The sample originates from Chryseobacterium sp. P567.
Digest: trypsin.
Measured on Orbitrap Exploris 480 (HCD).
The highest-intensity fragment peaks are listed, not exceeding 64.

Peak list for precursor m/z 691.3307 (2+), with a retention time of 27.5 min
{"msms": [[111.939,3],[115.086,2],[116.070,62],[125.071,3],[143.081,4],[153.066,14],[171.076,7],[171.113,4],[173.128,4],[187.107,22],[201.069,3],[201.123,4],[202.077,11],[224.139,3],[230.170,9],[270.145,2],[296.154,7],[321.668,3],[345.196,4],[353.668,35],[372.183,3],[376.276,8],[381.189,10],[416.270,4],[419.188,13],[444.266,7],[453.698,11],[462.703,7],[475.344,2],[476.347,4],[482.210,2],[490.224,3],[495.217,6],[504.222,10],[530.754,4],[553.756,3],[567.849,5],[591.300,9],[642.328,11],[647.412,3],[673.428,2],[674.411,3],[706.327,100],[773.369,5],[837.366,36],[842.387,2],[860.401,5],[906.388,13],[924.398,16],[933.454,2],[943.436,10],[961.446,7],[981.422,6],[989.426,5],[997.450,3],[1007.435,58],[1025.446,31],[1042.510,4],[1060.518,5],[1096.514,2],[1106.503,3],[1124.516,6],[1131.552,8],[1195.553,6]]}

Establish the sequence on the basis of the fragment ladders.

The precursor at m/z 691.3307 with charge 2+ has a neutral mass of 1380.647 Da.

Stepping through the b ions from the N-terminus, beginning from a proton (1.007):
b1 345.196: +344.189 = D with the terminal +229.16
b2 444.266: +99.070 = V
b3 591.300: +147.034 = M(+15.99)
b4 706.327: +115.027 = D
b5 837.366: +131.039 = M
b6 924.398: +87.032 = S
b7 1025.446: +101.048 = T
b8 1124.516: +99.070 = V
b9 1195.553: +71.037 = A
Interval from the last b ion to the full peptide (MH+ less H2O): 168.09 = tentatively A + P, order unknown

Partial sequence: [+229.1629]-DVM[+15.9949]DMSTVA[168.09 Da].

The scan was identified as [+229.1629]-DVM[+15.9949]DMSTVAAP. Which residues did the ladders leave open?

168.09 = AP (calculated 168.090)
The whole peptide comes to 1380.647 Da, against 1380.647 measured.

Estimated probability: 99%
Peaks accounted for:
115.086 int. AA-CO
116.070 y1
143.081 int. AA
171.113 int. VA
173.128 int. TV-CO
187.107 y2
201.123 int. TV
230.170 tag ion
345.196 b1
416.270 a2
444.266 b2
591.300 b3
642.328 b4-CH4SO
706.327 b4
773.369 b5-CH4SO
837.366 b5
860.401 b6-CH4SO
906.388 b6-H2O
924.398 b6
961.446 b7-CH4SO
997.450 a7
1007.435 b7-H2O
1025.446 b7
1060.518 b8-CH4SO
1096.514 a8
1106.503 b8-H2O
1124.516 b8
1131.552 b9-CH4SO
1195.553 b9